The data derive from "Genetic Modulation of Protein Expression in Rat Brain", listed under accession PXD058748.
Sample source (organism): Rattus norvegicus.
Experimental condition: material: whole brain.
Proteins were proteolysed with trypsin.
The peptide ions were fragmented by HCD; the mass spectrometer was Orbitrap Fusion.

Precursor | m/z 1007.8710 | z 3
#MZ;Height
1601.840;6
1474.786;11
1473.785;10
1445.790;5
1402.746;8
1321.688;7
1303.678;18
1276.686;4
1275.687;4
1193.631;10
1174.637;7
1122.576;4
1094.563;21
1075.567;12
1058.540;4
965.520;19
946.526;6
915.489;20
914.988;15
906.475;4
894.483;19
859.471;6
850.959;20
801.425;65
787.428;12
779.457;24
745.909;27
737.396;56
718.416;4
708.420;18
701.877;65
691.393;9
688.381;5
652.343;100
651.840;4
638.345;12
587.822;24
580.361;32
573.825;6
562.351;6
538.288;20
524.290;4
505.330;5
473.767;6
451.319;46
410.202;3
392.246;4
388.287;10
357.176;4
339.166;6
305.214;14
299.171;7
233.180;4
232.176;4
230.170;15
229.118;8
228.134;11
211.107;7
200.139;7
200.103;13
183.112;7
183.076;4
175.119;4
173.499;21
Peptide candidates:
- (+304.21)-RQEVEEVEVAQVQVEADAQEK(+304.21): secure, 99%
Mods: a TMTpro tag on the N-terminus and a TMTpro tag on K21; Chemical formula: C116[13C]14H215N31[15N]4O46; Calculated mass: 3020.5912 Da; Precursor mass error: +0.0 ppm; Intensity explained: 83%; Bond coverage: 17 of 20; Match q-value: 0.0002; Source protein: Potassium channel tetramerization domain containing 17 (Kctd17, A0A8I6AKZ1); Order taken from the database: R1-E3, V4-E5
Peaks accounted for: y(1) 451.32 | y(2) 580.36 | y(3) 708.42 | y(4) 779.46 | y(5) 894.48 | y(6) 965.52 | y(7) 1094.56 | y(8) 1193.63 | y(9) 1321.69 | b(3) 718.42 | b(5) 946.53 | b(5)^2+ 473.77 | b(6) 1075.57 | b(6)^2+ 538.29 | b(7) 1174.64 | b(7)^2+ 587.82 | b(8) 1303.68 | b(8)^2+ 652.34 | b(9) 1402.75 | b(9)^2+ 701.88 | b(10) 1473.79 | b(10)^2+ 737.40 | b(11) 1601.84 | b(11)^2+ 801.43 | b(12)^2+ 850.96 | b(13)^2+ 914.99 | y(2)-H2O 562.35 | y(3)-NH3 691.39 | b(6)-NH3 1058.54 | b(13)-NH3^2+ 906.48 | a(8) 1275.69 | a(10) 1445.79 | int(AQ) 200.10 | int(QV-CO) 200.14 | int(EV-H2O) 211.11 | int(QV) 228.13 | int(EV) 229.12 | int(VAQ) 299.17 | int(QEV-H2O) 339.17 | int(QEV) 357.18 | tag ion 305.21 | b(13)^2+ iso1 915.49 | a(8) iso1 1276.69 | b(10) iso1 1474.79